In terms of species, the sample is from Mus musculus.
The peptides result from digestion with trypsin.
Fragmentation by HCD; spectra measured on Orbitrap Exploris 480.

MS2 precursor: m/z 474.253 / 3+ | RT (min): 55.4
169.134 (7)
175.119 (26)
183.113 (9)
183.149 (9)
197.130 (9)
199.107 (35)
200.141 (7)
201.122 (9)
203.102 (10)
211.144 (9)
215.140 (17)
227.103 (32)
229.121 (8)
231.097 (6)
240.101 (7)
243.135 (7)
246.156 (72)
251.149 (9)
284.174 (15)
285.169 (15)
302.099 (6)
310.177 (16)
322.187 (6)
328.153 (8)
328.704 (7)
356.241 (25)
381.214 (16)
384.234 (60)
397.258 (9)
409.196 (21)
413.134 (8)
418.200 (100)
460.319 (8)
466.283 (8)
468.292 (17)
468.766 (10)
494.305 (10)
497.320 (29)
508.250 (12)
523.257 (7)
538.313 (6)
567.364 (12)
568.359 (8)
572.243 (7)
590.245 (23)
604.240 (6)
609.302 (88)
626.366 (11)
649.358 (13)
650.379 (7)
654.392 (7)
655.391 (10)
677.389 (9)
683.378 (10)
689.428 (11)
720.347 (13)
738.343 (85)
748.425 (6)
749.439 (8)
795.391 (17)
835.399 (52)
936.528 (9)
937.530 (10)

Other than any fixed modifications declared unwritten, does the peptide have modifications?
The answer is no.

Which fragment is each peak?
310.177: y2 +YK; 381.214: y3 +A; 494.305: y4 +I; 795.391: y7 +GED; 285.169: b2 +RQ; 384.234: b3 +V; 497.320: b4 +L; 626.366: b5 +E; 683.378: b6 +G; 720.347: y6-18; 356.241: a3; 655.391: a6

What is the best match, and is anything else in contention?
RQVLEGEDIAYK (0.99)

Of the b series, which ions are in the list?
b2, b3, b4, b5 and b6.

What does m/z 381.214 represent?
m/z 381.214 is due to y3, that is, the last 3 residues (AYK), charge 1+.

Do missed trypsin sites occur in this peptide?
After R1; 1 in total.